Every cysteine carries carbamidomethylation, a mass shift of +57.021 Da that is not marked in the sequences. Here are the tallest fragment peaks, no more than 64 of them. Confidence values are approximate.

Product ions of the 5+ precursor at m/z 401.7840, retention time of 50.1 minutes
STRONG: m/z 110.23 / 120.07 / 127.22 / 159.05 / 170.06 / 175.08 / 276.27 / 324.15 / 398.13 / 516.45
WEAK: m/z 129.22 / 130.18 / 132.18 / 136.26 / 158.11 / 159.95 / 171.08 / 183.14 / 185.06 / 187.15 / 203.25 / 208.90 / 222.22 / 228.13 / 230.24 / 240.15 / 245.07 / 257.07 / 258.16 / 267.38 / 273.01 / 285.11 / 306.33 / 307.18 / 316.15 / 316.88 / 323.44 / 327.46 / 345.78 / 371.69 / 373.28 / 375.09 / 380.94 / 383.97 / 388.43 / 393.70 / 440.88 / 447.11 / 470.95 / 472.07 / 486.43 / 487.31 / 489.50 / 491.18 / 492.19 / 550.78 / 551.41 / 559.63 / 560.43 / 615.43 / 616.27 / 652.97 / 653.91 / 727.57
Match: MVWHFWHADEDYGRR
Confidence: 0.95
Chemical formula: C92H121N27O23S | Bonds covered: 5 of 14 | Protein match: Catalase (katA, A0A1S1NVM4) | Protein's organism: Methylorubrum extorquens | Order not shown by the fragments: M1-F5, W6-H7, A8-D11, G13-R14
Ion assignments:
- y1 +R, 175.08
- y3 +GR, 388.43
- y4 +Y, 551.41
- y4^2, 276.27
- y8^2, 491.18
- y10^2 +WH, 652.97
- immonium H, 110.23
- immonium F, 120.07
- immonium Y, 136.26
- immonium W, 159.05

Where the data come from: The sample is from Methylorubrum extorquens PA1. Sample details: strain: PA1; material: bacterial cells. Digested with trypsin. The spectra come from Orbitrap Fusion, and fragmentation was by HCD. Fragment tolerance: 0.5 m/z.